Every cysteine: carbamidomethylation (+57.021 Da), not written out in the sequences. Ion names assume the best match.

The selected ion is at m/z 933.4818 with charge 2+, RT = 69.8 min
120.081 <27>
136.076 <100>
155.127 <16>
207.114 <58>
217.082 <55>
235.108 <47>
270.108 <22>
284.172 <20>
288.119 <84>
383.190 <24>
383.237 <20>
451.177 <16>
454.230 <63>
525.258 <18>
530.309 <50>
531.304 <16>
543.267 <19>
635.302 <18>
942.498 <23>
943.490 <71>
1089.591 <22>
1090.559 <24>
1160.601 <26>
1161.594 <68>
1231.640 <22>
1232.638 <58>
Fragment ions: 155.13 = y1 +K(+8), 284.17 = y2 +E, 383.24 = y3 +V, 530.31 = y4 +F, 942.50 = y9, 1089.59 = y10 +F, 1160.60 = y11 +A, 1231.64 = y12 +A, 235.11 = b2 +AY, 451.18 = b4 +SE, 635.30 = b6 +AL, 207.11 = a2, 217.08 = internal SE, 270.11 = internal SEA-H2O, 288.12 = internal SEA, 120.08 = imm(F), 136.08 = imm(Y)
Top candidate: AYSEALAAFGNGALFVEK(+8)
Match probability: 99%
Runners-up: n/a
Elemental formula: C80[13C]6H128N18[15N]2O26
Calculated monoisotopic mass: 1864.9451 Da
Mass error: +2.1 ppm
Bond coverage: 10 of 17
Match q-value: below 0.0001
Protein match: Pyruvate carboxylase, mitochondrial (PC, P11498)
Neutral mass: 1864.949 Da
Residues whose order the peaks leave open: A1-Y2, S3-E4, A5-L6, G10-L14

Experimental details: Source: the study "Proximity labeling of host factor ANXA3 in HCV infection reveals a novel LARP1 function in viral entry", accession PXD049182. The enzyme used for digestion was trypsin. Tandem mass spectra were obtained on Q Exactive by means of HCD fragmentation.